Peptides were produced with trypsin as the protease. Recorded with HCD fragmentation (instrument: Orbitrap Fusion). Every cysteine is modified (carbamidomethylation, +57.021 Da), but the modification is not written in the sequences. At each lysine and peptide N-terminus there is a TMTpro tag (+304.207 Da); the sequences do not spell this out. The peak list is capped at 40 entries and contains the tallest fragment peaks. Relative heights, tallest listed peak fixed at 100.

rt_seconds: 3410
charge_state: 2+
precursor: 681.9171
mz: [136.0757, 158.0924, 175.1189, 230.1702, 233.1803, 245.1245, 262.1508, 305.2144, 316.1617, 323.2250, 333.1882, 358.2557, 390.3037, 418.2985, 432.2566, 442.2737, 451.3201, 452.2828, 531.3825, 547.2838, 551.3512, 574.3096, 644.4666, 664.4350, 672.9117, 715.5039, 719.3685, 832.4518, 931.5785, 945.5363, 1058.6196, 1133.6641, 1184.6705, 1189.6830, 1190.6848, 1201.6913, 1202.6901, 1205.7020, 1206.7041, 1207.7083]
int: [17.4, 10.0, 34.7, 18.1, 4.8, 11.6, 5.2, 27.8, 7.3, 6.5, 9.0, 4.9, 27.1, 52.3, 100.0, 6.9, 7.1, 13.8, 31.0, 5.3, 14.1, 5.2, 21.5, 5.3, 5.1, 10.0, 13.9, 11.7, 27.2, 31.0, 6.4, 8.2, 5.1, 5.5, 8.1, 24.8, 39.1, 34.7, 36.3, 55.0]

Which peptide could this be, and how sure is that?
ILIATDVASR, probability 0.85; alternatively ILLATDVASR, probability 0.15

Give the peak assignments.
158.09 (y1-NH3) | 175.12 (y1) | 245.12 (y2-NH3) | 262.15 (y2) | 305.21 (whole tag) | 316.16 (y3-NH3) | 333.19 (y3) | 390.30 (a1) | 418.30 (b1) | 432.26 (y4) | 531.38 (b2) | 547.28 (y5) | 644.47 (b3) | 672.91 (prec-H2O(2+)) | 715.50 (b4) | 719.37 (y7) | 832.45 (y8) | 931.58 (b6) | 945.54 (y9)

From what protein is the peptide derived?
RNA helicase (Ddx17, A6HSS3), residues 392 to 401; the same sequence is also encoded elsewhere (other genes: 4).

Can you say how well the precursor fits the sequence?
Calculation gives m/z 681.9174, hence an error of -0.5 ppm.